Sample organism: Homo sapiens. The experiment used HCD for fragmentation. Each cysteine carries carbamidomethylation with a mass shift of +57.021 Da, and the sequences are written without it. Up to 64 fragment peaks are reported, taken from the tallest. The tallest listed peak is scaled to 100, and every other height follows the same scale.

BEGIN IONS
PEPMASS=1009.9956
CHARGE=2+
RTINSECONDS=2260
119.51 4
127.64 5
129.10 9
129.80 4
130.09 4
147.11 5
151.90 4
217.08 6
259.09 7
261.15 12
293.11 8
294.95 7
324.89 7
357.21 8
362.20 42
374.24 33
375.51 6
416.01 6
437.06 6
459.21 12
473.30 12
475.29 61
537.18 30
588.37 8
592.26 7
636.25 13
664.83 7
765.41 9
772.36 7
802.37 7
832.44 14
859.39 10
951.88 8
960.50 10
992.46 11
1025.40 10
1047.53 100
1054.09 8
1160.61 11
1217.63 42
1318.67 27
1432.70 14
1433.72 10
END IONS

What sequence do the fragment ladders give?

The uncharged mass of the precursor at m/z 1009.9956 (2+) is 2017.977 Da.

y series, read from the C-terminus, starting from water plus a proton (19.018):
y1 147.11: +128.09 = K
y2 261.15: +114.04 = N
y3 362.20: +101.05 = T
y4 475.29: +113.09 = L/I
y5 588.37: +113.08 = L/I
y7 832.44: +244.07 = perhaps D + E, or M(+15.99) + P (order unknown)
y8 960.50: +128.06 = Q
y9 1047.53: +87.03 = S
y10 1160.61: +113.08 = L/I
y11 1217.63: +57.02 = G
y12 1318.67: +101.04 = T
y13 1432.70: +114.03 = N
Going from the last y ion to the whole peptide (MH+): 586.28 = an unresolved gap

The b series goes from the N-terminus, and its starting value is a proton (1.007):
b ion 459.21: +458.20 = an unresolved gap
b ion 802.37: +343.16 = an unresolved gap
b ion 859.39: +57.02 = G

Joining the ladders at b 459.21 and y 1432.70: 128.08 = Q

Reading, N- to C-terminus: [gap 458.20]QNTGLSQ[gap 244.07]LLTNK (unresolved stretches are given as masses). I and L are not distinguished.

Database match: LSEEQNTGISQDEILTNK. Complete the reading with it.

The gap of 458.20 is LSEE, calculated 458.201.
The gap of 244.07 is DE, calculated 244.070.
Calculated mass 2017.980 Da; observed 2017.977 Da.

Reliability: very high
Marked peaks: y1-H2O = 129.10, y1-NH3 = 130.09, y1 = 147.11, internal SE = 217.08, internal EE = 259.09, y2 = 261.15, y3 = 362.20, b4 = 459.21, y4 = 475.29, y5 = 588.37, b7 = 802.37, y7 = 832.44, b8 = 859.39, y8 = 960.50, y9 = 1047.53, y10 = 1160.61, y11 = 1217.63, y12 = 1318.67, y13 = 1432.70